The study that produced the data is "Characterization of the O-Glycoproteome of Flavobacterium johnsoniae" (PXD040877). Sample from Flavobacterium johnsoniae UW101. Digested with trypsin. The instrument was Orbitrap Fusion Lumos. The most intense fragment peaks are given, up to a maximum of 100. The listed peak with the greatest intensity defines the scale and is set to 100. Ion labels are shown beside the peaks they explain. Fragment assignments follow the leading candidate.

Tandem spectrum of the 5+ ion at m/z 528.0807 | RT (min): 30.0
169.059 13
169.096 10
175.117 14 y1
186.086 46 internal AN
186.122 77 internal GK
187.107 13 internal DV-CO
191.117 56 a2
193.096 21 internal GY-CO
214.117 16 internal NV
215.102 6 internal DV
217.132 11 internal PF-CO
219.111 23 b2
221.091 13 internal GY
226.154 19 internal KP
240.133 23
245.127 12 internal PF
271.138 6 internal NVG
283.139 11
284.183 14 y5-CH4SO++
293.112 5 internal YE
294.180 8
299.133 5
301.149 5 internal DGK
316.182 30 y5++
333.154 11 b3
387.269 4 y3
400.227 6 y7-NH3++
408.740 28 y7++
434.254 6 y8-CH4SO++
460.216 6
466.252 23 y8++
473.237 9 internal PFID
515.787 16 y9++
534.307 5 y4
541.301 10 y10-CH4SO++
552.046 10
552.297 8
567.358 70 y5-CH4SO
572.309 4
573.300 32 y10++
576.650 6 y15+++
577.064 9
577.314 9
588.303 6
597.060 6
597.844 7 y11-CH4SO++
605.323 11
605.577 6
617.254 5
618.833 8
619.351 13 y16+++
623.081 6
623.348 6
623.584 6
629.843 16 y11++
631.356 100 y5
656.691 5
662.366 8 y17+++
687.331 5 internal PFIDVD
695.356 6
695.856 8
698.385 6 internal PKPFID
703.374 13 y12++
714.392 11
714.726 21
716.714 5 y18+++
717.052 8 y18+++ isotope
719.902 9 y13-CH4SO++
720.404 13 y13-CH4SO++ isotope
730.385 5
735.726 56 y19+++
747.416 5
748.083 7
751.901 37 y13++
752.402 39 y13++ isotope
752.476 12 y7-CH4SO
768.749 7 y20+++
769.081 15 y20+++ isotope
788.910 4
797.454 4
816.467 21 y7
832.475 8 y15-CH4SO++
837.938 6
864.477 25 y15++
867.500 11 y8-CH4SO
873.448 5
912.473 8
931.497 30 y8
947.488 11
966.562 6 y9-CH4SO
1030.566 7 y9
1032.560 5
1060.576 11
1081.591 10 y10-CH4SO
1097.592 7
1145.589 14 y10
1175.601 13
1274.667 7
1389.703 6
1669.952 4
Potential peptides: {"FANVGYEKPKPFIDVDGKPM(ox)IVR": "99%"}
Precursor error: -6.1 ppm
Bonds covered: 18 of 22
Protein: Nucleotidyl transferase (Fjoh_0347, A5FN42)